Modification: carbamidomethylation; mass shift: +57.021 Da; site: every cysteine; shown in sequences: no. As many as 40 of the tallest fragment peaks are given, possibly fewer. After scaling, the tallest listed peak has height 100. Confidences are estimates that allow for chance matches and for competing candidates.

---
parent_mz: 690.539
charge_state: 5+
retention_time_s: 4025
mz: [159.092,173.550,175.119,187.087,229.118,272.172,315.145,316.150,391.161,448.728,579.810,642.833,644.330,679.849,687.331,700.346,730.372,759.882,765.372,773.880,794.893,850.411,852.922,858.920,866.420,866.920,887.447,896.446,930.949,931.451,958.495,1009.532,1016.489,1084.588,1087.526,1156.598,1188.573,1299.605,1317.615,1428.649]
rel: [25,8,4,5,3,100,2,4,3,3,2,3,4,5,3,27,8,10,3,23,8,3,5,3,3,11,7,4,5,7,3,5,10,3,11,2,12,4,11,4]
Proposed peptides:
* LDSLKDSHIFQDFWQETAESLNTLDKDPR [99%]
Modified residues: none | Chemical formula: C152H230N40O52 | Monoisotopic mass: 3447.6583 Da | Cleavages seen: 17 of 28 | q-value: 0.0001 | Observed mass: 3447.659 Da | Order taken from the database: L1-D2, L4-H8, S20-L21, N22-D27
Explained peaks: 159.092 immonium W, 175.119 y1, 229.118 b2, 272.172 y2, 315.145 int. WQ, 316.150 b3, 391.161 int. FQD, 448.728 b8 2+, 579.810 y10 2+, 642.833 b11 2+, 644.330 y11 2+, 679.849 y12 2+, 700.346 b12 2+, 730.372 y13 2+, 765.372 b13-NH3 2+, 773.880 b13 2+, 794.893 y14 2+, 850.411 y15-NH3 2+, 858.920 y15 2+, 866.920 b14 2+, 896.446 b8, 930.949 b15 2+, 931.451 b15 2+ isotope, 958.495 y8, 1009.532 b9, 1016.489 y17-H2O 2+, 1156.598 b10

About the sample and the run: The sample is from Mus musculus. Experimental condition: material: macrophage protein extract; treatment: LPS stimulation overnight; dose: 500 ng/ml LPS; extract: immunoprecipitation with biotinylated monoclonal antibody. Proteolysis was carried out with trypsin. Fragmentation by HCD; spectra measured on Orbitrap Fusion Lumos.